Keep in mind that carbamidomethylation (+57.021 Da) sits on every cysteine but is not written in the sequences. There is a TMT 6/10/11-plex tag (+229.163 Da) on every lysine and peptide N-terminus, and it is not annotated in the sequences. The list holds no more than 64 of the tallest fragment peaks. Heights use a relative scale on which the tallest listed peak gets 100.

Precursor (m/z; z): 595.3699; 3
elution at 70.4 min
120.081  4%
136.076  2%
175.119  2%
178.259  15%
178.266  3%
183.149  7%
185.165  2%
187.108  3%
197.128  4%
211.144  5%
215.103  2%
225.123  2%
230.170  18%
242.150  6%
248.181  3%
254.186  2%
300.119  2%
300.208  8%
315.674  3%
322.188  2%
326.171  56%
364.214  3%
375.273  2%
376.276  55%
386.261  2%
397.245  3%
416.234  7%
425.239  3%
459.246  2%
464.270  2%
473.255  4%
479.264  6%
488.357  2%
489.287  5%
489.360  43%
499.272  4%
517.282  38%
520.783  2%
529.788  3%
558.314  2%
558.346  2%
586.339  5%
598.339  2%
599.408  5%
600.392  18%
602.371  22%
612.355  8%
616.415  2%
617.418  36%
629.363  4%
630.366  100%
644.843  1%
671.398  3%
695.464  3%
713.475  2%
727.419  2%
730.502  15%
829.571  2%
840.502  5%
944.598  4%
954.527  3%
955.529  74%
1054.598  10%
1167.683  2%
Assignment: GETIPLDVLQIK, probability 0.99
Share of listed intensity explained: 84%
Stretches of unproven order: G1-E2
Fragment ions: 183.15 = internal IP-CO | 187.11 = internal DV-CO | 211.14 = internal IP | 215.10 = internal DV | 230.17 = tag ion | 242.15 = internal LQ | 326.17 = internal PLD | 376.28 = y1 | 416.23 = b2 | 425.24 = internal PLDV | 489.29 = a3 | 489.36 = y2 | 499.27 = b3-H2O | 517.28 = b3 | 599.41 = y3-H2O | 600.39 = y3-NH3 | 602.37 = a4 | 612.36 = b4-H2O | 617.42 = y3 | 630.37 = b4 | 713.48 = y4-NH3 | 727.42 = b5 | 730.50 = y4 | 829.57 = y5 | 840.50 = b6 | 944.60 = y6 | 955.53 = b7 | 1054.60 = b8 | 1167.68 = b9

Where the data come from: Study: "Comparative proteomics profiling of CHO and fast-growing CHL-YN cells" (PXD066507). This sample is of Cricetulus griseus origin. Sample conditions: tmt channels: CHO-K1-IgG cells, CHL-YN-IgG cells, lung tissue (triplicates); fraction: 12. The digesting enzyme was trypsin. These are HCD spectra acquired on Orbitrap Fusion Lumos.